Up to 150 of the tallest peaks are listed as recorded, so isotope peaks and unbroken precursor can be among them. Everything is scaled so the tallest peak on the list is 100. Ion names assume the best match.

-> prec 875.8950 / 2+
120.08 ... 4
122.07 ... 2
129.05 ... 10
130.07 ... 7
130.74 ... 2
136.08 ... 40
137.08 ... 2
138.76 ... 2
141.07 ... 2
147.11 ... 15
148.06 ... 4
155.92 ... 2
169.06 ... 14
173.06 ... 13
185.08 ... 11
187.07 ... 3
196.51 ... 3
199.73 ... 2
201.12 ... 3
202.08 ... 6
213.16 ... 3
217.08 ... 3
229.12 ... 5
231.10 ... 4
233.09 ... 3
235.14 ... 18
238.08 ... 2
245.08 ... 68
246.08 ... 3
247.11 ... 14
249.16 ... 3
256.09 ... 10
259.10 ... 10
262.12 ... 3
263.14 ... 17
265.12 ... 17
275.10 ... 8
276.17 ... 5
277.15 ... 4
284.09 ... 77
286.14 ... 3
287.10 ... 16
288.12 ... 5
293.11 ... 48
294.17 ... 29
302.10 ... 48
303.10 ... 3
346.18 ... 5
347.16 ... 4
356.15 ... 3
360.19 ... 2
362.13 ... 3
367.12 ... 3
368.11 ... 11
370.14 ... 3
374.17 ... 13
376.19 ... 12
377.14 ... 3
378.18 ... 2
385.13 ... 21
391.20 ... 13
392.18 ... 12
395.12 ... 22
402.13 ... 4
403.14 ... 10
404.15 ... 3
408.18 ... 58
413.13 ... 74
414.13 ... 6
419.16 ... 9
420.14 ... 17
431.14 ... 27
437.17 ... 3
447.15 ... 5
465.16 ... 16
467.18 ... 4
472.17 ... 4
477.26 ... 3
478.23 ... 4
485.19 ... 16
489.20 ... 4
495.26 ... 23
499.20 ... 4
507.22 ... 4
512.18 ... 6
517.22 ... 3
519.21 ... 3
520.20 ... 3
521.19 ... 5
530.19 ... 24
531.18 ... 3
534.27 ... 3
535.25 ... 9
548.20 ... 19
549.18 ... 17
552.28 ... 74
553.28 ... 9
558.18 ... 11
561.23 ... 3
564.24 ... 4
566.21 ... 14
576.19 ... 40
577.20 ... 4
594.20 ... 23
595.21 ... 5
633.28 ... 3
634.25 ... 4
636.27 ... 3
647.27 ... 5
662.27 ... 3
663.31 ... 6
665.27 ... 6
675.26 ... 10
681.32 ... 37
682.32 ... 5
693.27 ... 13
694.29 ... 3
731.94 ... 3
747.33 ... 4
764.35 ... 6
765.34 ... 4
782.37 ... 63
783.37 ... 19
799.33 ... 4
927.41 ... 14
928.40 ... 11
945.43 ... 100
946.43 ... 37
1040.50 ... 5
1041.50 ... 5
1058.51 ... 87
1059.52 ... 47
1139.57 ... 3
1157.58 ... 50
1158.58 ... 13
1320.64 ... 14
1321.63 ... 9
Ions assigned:
- y1, 147.11
- y4, 495.26
- y5, 552.28
- y6, 681.32
- y7, 782.37
- y8, 945.43
- y9, 1058.51
- y10, 1157.58
- y11, 1320.64
- b2, 187.07
- b3, 302.10
- b4, 431.14
- b5, 594.20
- b6, 693.27
- y2-H2O, 276.17
- y2-NH3, 277.15
- y3-NH3, 391.20
- y4-NH3, 478.23
- y5-H2O, 534.27
- y5-NH3, 535.25
- y6-H2O, 663.31
- y7-H2O, 764.35
- y7-NH3, 765.34
- y9-H2O, 1040.50
- y10-H2O, 1139.57
- b2-H2O, 169.06
- b3-H2O, 284.09
- b4-H2O, 413.13
- b5-H2O, 576.19
- b6-H2O, 675.26
- a4, 403.14
- a5, 566.21
- a6, 665.27
- internal GD, 173.06
- internal SN, 202.08
- internal VI, 213.16
- internal DE-CO, 217.08
- internal TE, 231.10
- internal YV-CO, 235.14
- internal DE, 245.08
- internal YT-H2O, 247.11
- internal GSN, 259.10
- internal NF, 262.12
- internal YV, 263.14
- internal YT, 265.12
- internal EY-H2O, 275.10
- internal TEG, 288.12
- internal EY, 293.11
- internal EYV-H2O, 374.17
- internal EYV, 392.18
- internal GDEY, 465.16
- F immonium, 120.08
- Y immonium, 136.08
- Y immonium isotope, 137.08
- internal DE isotope, 246.08
- b3 isotope, 303.10
- a4 isotope, 404.15
- b4-H2O isotope, 414.13
- y5 isotope, 553.28
- b5-H2O isotope, 577.20
- b5 isotope, 595.21
- y6 isotope, 682.32
- y7 isotope, 783.37
- y8 isotope, 946.43
- y9-H2O isotope, 1041.50
- y9 isotope, 1059.52
- y10 isotope, 1158.58
- y11 isotope, 1321.63
What it could be:
* EGDEYVIYTEGSNFK, 99%
Chemical formula: C78H111N17O29
Precursor error: +1.2 ppm
Protein: DNA-directed RNA polymerase subunit Rpo1C (rpo1C, Q8U0M5)
Species: Pyrococcus furiosus
Measured neutral mass: 1749.775 Da

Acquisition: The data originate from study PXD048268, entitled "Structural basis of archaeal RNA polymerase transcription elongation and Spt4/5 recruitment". Source organism: Pyrococcus furiosus. Conditions of this sample: material: His-tag affinity eluate from cell lysate; genotype: His-tagged rpoD (RNA polymerase subunit D); treatment: pulldown bait: His-tagged RNA polymerase; time: 12 hours growth; medium: half-strength SME with yeast extract, peptone, pyruvate; setting: 95 °C, anaerobic. The sample was digested using trypsin. Note that the instrument was Q Exactive HF.